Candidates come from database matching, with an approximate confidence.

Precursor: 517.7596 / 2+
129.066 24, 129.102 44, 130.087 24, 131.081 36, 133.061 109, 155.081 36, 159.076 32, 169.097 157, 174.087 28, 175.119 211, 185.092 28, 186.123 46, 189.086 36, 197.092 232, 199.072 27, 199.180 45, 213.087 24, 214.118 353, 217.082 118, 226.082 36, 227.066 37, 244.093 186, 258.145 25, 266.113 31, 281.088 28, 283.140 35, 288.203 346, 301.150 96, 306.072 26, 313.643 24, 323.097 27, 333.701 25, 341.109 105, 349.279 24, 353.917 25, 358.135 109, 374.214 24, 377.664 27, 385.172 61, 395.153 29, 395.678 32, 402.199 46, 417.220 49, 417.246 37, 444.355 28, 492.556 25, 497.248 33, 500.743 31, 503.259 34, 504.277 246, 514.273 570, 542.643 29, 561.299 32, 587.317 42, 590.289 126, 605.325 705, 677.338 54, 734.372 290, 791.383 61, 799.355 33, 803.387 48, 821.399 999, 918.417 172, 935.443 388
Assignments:
- y1 +R, 175.119
- y2 +L, 288.203
- y3 +E, 417.246
- y4 +S, 504.277
- y5 +T, 605.325
- y6 +E, 734.372
- y7 +S, 821.399
- y8 +N, 935.443
- b2 +VN, 214.118
- b3 +S, 301.150
- y5-H2O, 587.317
- y7-H2O, 803.387
- y7-H2O²⁺, 402.199
- y8-NH3, 918.417
- b2-NH3, 197.092
- b3-H2O, 283.140
- a2, 186.123
- TS internal, 189.086
- SE-H2O internal, 199.072
- SE internal, 217.082
What it could be: {"VNSETSELR": "very high"}
Theoretical neutral mass: 1033.5040 Da
Explained intensity: 64%
Bonds covered: 8 of 8
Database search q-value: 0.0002
From protein: Crp/Fnr family transcriptional regulator (THSYN_09320, A0A2K8U6D7)
Location: 142-150
Precursor neutral mass: 1033.505 Da

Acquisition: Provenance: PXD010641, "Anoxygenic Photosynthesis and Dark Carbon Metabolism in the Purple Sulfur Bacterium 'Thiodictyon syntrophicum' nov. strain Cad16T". Sample organism: Candidatus Thiodictyon syntrophicum str. Cad16. Conditions of this sample: strain: Cad16T; genome: GCA_002813775.1; material: cells from in situ dialysis bag culture; medium: autotrophic Pfennig's medium II; setting: Lake Cadagno chemocline, in situ. The protease used was trypsin. Precursors were fragmented using HCD; instrument: Q Exactive.